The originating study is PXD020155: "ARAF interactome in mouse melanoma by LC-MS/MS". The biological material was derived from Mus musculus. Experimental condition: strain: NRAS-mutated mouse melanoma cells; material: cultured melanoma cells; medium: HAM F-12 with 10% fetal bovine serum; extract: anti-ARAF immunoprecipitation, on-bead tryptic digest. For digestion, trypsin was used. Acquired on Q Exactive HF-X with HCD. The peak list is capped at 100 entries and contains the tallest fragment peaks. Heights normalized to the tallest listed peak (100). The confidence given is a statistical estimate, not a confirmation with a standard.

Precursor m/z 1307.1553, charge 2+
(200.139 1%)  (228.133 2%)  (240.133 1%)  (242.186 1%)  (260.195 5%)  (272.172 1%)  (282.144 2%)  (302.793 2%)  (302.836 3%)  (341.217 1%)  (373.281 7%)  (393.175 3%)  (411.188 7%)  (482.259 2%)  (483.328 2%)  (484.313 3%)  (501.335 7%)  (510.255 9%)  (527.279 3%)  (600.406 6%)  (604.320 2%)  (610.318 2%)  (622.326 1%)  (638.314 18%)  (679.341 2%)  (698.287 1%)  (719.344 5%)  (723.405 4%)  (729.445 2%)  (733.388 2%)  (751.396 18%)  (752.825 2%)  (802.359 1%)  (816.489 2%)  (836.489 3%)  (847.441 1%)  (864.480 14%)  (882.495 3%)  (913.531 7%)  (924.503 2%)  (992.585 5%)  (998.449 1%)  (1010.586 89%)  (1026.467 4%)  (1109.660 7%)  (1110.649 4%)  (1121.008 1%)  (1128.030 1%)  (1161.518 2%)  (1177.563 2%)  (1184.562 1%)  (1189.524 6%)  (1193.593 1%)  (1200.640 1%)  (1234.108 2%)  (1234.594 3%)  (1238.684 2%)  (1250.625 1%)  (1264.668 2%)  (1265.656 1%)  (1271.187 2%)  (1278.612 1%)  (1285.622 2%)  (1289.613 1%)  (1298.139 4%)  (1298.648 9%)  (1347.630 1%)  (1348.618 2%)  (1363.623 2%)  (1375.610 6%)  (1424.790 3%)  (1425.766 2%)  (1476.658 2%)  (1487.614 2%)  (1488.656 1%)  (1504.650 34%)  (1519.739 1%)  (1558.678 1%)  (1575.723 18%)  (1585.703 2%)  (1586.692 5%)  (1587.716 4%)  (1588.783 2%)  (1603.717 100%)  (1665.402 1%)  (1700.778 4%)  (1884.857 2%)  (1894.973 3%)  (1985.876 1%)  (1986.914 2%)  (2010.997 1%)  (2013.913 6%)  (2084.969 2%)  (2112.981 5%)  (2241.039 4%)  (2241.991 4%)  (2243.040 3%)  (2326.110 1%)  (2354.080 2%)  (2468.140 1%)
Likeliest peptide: NLGYRDSGYYWEVPPSEVQLLK
Match confidence: 99%
Lower-ranked matches: none in contention
Mods: none
Monoisotopic mass: 2612.2911 Da
Mass error: +1.9 ppm
Cleavages seen: 16 of 21
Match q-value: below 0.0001
Source protein: Serine/threonine-protein kinase A-Raf (Araf, P04627)
Location: 291-312
Species: Mus musculus
Residues whose order the peaks leave open: N1-L2, G3-R5, S7-Y9
Fragment annotation:
a2	200.139
b2	228.133
y2-H2O	242.186
y2	260.195
int PPS	282.144
int VQL	341.217
y3	373.281
int PPSE	411.188
y4-H2O	483.328
y4-NH3	484.313
y4	501.335
int PPSEV	510.255
y5	600.406
b5	604.320
int PPSEVQ	638.314
b6	719.344
y6	729.445
b12 2+	752.825
b13 2+	802.359
y7	816.489
y8	913.531
y9-H2O	992.585
b17-H2O 2+	998.449
y9	1010.586
b9	1026.467
y10	1109.660
b19 2+	1121.008
b20 2+	1177.563
y20-H2O 2+	1184.562
b10	1189.524
y20 2+	1193.593
b21 2+	1234.108
y11	1238.684
parent-H2O 2+	1298.139
parent-NH3 2+	1298.648
b11	1375.610
y12	1424.790
a12	1476.658
b12-NH3	1487.614
b12	1504.650
a13	1575.723
b13-H2O	1585.703
b13-NH3	1586.692
b13	1603.717
b14	1700.778
b16	1884.857
y16	1894.973
b17	2013.913
a18	2084.969
b18	2112.981
b19	2241.039
a20	2326.110
b20	2354.080